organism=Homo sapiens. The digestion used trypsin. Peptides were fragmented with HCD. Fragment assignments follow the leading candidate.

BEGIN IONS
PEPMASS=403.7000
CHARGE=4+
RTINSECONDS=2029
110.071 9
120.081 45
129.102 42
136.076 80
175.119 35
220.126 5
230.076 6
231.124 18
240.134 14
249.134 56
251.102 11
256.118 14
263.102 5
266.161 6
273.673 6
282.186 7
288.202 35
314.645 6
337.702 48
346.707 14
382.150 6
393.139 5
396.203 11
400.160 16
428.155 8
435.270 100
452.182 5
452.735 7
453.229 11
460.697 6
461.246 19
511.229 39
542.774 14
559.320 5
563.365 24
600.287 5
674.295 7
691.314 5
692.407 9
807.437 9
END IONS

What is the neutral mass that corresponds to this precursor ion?
It comes to 1610.771 Da, via (m/z − 1.00728) × 4.

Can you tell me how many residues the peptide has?
The peptide has 12 residues.

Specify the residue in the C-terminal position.
Arginine, i.e. R.

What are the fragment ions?
- immonium H, 110.071
- immonium F, 120.081
- immonium Y, 136.076
- y1, 175.119
- int(ND), 230.076
- b2-NH3, 249.134
- b4-NH3++, 256.118
- int(FD), 263.102
- b2, 266.161
- y4-NH3++, 273.673
- y4++, 282.186
- y2, 288.202
- y5-H2O++, 337.702
- y5++, 346.707
- int(DYN), 393.139
- b3-NH3, 396.203
- int(HFD), 400.160
- y3, 435.270
- b7-NH3++, 452.182
- b7++, 460.697
- y7++, 461.246
- b4-NH3, 511.229
- y8++, 542.774
- y4, 563.365
- y9++, 600.287
- b5-NH3, 674.295
- b5, 691.314
- y5, 692.407
- y6, 807.437

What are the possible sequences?
KHFDYNDEKFLR
P(correct): 0.90